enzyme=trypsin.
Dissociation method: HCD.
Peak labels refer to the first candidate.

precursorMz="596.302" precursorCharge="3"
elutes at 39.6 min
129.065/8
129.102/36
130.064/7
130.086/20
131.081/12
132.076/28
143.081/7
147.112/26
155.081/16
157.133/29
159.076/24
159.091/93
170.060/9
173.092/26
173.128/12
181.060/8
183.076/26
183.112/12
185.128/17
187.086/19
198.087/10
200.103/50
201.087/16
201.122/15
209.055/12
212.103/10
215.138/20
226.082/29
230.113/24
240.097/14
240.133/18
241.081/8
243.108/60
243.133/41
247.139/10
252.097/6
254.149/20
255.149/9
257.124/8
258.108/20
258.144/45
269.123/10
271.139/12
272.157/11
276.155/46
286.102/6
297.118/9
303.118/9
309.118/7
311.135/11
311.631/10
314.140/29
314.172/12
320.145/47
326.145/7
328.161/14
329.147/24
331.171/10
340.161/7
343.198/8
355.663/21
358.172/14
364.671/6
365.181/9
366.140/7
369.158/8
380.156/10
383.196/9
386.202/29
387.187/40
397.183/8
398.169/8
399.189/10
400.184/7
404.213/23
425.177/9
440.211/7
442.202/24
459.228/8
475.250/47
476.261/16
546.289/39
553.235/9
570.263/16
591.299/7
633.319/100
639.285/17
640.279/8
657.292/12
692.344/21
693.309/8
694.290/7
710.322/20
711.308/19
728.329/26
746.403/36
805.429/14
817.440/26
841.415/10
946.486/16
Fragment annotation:
* 147.112 = y1 +K
* 276.155 = y2 +E
* 404.213 = y3 +Q
* 475.250 = y4 +A
* 546.289 = y5 +A
* 633.319 = y6 +S
* 746.403 = y7 +L
* 817.440 = y8 +A
* 946.486 = y9 +E
* 243.108 = b2 +NQ
* 442.202 = b4 +AQ
* 570.263 = b5 +Q
* 657.292 = b6 +S
* 728.329 = b7 +A
* 841.415 = b8 +L
* 129.102 = y1-H2O
* 130.086 = y1-NH3
* 258.144 = y2-H2O
* 386.202 = y3-H2O
* 387.187 = y3-NH3
* 226.082 = b2-NH3
* 297.118 = b3-NH3
* 425.177 = b4-NH3
* 553.235 = b5-NH3
* 639.285 = b6-H2O
* 710.322 = b7-H2O
* 711.308 = b7-NH3
* 131.081 = internal SA-CO
* 143.081 = internal AA
* 157.133 = internal AL-CO
* 159.076 = internal SA
* 173.092 = internal EA-CO
* 173.128 = internal LS-CO
* 183.076 = internal EA-H2O
* 183.112 = internal LS-H2O
* 185.128 = internal AL
* 200.103 = internal QA
* 201.087 = internal EA
* 201.122 = internal LS
* 212.103 = internal SAA-H2O
* 215.138 = internal LE-CO
* 230.113 = internal SAA
* 240.097 = internal QE-H2O
* 243.133 = internal LE
* 257.124 = internal QQ
* 258.108 = internal QE
* 271.139 = internal AAQ
* 311.135 = internal AQE-H2O
* 314.172 = internal ALE
* 328.161 = internal QAQ
* 329.147 = internal AQE
* 343.198 = internal ALSA
* 358.172 = internal SAAQ
* 400.184 = internal AAQE
Proposed peptides:
1. NQAQQSALEALSAAQEK [0.99]
Modifications: none | Chemical formula: C73H123N23O29 | Matched intensity: 67% | Backbone bonds with an ion: 14 of 16 | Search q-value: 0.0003